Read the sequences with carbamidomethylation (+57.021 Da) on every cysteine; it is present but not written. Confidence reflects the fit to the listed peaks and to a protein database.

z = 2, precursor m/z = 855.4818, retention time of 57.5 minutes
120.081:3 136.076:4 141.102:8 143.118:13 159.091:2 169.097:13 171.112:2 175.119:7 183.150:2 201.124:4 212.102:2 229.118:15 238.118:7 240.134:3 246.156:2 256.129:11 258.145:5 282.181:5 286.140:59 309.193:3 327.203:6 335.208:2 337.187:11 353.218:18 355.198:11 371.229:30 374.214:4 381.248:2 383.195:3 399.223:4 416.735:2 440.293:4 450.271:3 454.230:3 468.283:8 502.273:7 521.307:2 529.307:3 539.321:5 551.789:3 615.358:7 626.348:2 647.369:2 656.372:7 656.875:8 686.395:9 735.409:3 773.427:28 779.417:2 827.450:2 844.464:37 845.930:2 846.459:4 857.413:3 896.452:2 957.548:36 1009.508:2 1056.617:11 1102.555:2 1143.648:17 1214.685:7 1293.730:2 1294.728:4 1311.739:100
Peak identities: y13 1311.739; b3 286.140; y8 844.464; y9 957.548; a4 371.229; y7 773.427; y11 1143.648; b2 229.118; internal-PA 169.097; internal-GI-CO 143.118; internal-PAS 256.129; y10 1056.617; internal-PASV 355.198; y6 686.395; internal-PA-CO 141.102; internal-PASVL 468.283; y13^2+i 656.875; y13^2 656.372; y12 1214.685; internal-PAS-H2O 238.118; y5 615.358; y1 175.119; y4 502.273; a3 258.145; internal-IPA 282.181; internal-PASVLA 539.321; b4 399.223; a2 201.124; y3 374.214; internal-DGIP 383.195; b8-H2O 735.409; y13-H2O^2 647.369; y2 246.156; y13-H2O 1293.730; internal-GI 171.112
Candidate peptides:
#1 LDGIPASVLASALQQAR: 0.99
PTMs: none | Formula: C74H128N22O24 | Monoisotopic mass: 1708.9472 Da | Precursor error: +1.1 ppm | Explained intensity: 83% | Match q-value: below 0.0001 | Protein: Polyribonucleotide nucleotidyltransferase (pnp, Q0RDT1) | Protein positions: 535-551 | Species: Frankia alni | Precursor neutral mass: 1708.949 Da

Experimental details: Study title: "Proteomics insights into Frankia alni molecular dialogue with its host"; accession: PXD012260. The analysed material came from Frankia alni ACN14a. Peptides were produced with trypsin as the protease. Acquired on Q Exactive.